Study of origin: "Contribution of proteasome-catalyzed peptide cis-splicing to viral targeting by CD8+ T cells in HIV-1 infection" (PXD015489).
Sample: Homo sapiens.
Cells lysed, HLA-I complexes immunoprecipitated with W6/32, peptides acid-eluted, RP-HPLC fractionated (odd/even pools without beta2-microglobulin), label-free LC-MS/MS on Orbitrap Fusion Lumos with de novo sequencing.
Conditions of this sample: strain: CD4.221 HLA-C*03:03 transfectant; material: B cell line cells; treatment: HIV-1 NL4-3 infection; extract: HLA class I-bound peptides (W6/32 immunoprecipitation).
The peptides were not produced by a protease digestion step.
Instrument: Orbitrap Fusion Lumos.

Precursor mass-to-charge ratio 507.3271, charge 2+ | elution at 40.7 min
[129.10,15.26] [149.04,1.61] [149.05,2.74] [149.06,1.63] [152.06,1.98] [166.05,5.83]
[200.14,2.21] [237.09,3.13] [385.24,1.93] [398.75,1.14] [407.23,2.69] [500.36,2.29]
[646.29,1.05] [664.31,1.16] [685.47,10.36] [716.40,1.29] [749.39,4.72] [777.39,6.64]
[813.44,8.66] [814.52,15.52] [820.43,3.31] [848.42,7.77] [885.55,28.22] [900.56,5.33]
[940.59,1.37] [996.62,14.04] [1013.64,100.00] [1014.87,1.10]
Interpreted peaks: y4 = 500.36; y6 +GK = 685.47; y7 +E = 814.52; y8 +A = 885.55; b2 +KA = 200.14; b7++ = 385.24; y7-H2O++ = 398.75; precursor = 1013.64
Potential peptides: {"KAEGKVRLL": "good"}
Formula: C45H84N14O12; Calculated monoisotopic mass: 1012.6393 Da; Precursor error: +0.3 ppm; Bonds covered: 5 of 8; Protein: Peroxiredoxin-5, mitochondrial (PRDX5, P30044); Protein positions: 142-150; Taxon: Homo sapiens; Observed mass: 1012.640 Da; Stretches of unproven order: G4-K5, V6-R7